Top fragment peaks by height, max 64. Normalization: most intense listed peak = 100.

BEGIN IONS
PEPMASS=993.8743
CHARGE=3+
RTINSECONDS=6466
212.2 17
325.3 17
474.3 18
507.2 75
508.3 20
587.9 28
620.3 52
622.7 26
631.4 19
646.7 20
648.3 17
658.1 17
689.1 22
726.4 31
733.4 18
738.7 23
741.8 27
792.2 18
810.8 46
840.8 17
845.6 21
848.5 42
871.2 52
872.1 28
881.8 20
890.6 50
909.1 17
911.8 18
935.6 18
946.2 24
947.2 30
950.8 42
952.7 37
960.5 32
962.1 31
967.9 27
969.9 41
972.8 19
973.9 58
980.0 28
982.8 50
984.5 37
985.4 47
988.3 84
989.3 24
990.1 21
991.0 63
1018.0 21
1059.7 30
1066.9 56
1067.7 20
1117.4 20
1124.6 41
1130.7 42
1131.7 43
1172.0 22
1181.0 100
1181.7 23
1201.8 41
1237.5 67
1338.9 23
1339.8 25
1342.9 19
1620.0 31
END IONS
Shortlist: {"[Formyl]-NNIHIIDLAQTVPALHAALQAVSDTVAR": "35%"}
Identified fragments:
- y6, 648.3
- y10, 1059.7
- y11 +A, 1130.7
- y12 +A, 1201.8
- y13 +H, 1338.9
- y14++ +L, 726.4
- y16 +PA, 1620.0
- y16++, 810.8
- y21++, 1066.9
- y23++ +ID, 1181.0
- y24++ +I, 1237.5
- y25+++ +H, 871.2
- b4, 507.2
- b5 +I, 620.3
- b6 +I, 733.4
- b7 +D, 848.5
- b19++, 1018.0
- b21++ +QA, 1117.4
- b24+++ +VSD, 845.6
- b12-H2O, 1342.9
- b11++ or y6-NH3, 631.4
- precursor-H2O+++, 988.3
- b4 iso1, 508.3

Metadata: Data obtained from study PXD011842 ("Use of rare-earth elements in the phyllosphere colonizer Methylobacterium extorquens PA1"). The sample analysed here came from Methylorubrum extorquens PA1. Cleaved with trypsin. The measurements used Orbitrap Fusion as the mass spectrometer and HCD for fragmentation. Low-resolution MS/MS; allow 0.5 m/z on fragment masses.